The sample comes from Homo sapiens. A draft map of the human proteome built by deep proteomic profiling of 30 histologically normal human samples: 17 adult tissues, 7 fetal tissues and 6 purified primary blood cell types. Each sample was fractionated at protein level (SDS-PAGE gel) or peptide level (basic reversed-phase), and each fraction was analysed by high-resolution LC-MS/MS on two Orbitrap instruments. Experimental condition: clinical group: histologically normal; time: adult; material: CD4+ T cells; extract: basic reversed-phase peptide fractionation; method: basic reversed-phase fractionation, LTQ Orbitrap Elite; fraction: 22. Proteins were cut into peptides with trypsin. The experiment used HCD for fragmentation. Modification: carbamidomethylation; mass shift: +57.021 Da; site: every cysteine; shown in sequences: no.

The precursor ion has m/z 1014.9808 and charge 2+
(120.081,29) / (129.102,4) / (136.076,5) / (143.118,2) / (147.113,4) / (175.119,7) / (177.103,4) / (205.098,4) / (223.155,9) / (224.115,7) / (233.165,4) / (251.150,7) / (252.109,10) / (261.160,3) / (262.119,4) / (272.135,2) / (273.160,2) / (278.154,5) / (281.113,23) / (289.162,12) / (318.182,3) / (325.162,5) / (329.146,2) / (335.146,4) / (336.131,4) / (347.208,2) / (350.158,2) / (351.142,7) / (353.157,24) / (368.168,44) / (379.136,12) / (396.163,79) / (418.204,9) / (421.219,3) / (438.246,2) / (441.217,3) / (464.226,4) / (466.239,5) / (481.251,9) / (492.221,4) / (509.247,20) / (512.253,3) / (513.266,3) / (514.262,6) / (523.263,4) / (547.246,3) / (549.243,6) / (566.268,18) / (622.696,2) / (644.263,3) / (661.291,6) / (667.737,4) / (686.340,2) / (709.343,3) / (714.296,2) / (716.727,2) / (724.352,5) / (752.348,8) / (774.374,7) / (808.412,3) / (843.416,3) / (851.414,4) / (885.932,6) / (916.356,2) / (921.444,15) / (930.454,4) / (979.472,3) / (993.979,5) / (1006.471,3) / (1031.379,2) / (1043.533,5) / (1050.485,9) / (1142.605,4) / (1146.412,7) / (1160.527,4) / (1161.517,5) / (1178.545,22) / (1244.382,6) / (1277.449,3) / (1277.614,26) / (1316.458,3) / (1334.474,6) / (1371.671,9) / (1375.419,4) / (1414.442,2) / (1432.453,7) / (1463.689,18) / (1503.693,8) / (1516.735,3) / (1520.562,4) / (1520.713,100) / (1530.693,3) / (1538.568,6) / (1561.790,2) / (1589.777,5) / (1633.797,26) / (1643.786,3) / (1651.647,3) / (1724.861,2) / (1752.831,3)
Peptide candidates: {"[Carbamyl]-TNHIGWVQEFLNEENR": "confident, 99%"}
PTMs: carbamylation on the N-terminus
Elemental formula: C88H129N27O29
Calculated mass: 2027.9450 Da
Precursor mass error: +1.0 ppm
Intensity explained: 69%
Taxon: Homo sapiens
Precursor neutral mass: 2027.947 Da
Order not fixed by the main ion series: T1-N2
What each peak is:
mz,ion
175.119,y1
289.162,y2
418.204,y3
547.246,y4
661.291,y5
774.374,y6
921.444,y7
1050.485,y8
1178.545,y9
1277.614,y10
1463.689,y11
1520.713,y12
1633.797,y13
885.932,y14^2+
396.163,b3
509.247,b4
566.268,b5
752.348,b6
851.414,b7
979.472,b8
272.135,y2-17
644.263,y5-17
1160.527,y9-18
1161.517,y9-17
1503.693,y12-17
1752.831,y14-18
379.136,b3-17
492.221,b4-17
549.243,b5-17
368.168,a3
481.251,a4
724.352,a6
1006.471,p-17^2+
223.155,internal HI-28
224.115,internal NH-28
233.165,internal FL-28
251.150,internal HI
252.109,internal NH
261.160,internal FL
120.081,imm F